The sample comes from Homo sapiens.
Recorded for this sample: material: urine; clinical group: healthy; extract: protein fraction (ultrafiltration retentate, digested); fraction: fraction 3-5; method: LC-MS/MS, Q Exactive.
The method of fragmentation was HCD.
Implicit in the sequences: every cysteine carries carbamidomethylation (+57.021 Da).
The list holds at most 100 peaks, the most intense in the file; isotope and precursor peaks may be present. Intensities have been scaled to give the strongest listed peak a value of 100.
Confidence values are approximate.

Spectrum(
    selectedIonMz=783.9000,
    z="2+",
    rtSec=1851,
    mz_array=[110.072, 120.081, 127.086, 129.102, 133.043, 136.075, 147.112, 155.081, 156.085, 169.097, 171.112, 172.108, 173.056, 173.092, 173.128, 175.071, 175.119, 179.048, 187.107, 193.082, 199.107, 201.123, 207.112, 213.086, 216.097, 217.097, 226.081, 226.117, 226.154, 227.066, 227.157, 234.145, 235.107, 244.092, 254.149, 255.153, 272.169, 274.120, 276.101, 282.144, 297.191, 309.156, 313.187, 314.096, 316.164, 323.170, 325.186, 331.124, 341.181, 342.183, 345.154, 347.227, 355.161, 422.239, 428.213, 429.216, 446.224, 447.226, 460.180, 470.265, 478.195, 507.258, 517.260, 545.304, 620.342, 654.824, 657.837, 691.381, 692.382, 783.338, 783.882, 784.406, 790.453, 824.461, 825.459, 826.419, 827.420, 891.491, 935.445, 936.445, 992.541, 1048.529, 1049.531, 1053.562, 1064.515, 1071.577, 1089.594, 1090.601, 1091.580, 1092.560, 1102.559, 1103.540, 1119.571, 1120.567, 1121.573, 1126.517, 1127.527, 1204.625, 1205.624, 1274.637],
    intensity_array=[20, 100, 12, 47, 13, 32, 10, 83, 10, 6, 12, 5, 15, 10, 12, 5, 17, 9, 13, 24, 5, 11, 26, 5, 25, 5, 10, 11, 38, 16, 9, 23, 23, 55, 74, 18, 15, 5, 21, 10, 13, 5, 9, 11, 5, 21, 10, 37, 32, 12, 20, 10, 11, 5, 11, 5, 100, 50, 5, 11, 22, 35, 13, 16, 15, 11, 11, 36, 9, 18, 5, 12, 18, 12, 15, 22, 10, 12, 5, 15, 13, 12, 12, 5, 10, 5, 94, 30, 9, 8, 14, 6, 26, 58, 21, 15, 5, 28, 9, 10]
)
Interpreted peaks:
- 120.081: imm F
- 129.102: y1-H2O
- 133.043: imm C(cam)
- 147.112: y1
- 207.112: a2
- 217.097: b2-H2O
- 234.145: y2
- 235.107: b2
- 331.124: int. SQD
- 345.154: b3-H2O
- 347.227: y3
- 460.180: b4-H2O
- 478.195: b4
- 507.258: y4
- 545.304: y10++
- 620.342: y5
- 657.837: y12-H2O++
- 691.381: y6
- 692.382: y6 isotope
- 790.453: y7
- 891.491: y8
- 992.541: y9
- 1071.577: y10-H2O
- 1089.594: y10
- 1090.601: y10 isotope
- 1204.625: y11
- 1205.624: y11 isotope
First choice: FSQDPTTVALCISK
Reliability: high
Next best: none
Mods: only the fixed ones | Chemical formula: C68H111N17O23S | Calculated mass: 1565.7759 Da | Mass error: +6.1 ppm | Matched intensity: 34% | Order taken from the database: F1-S2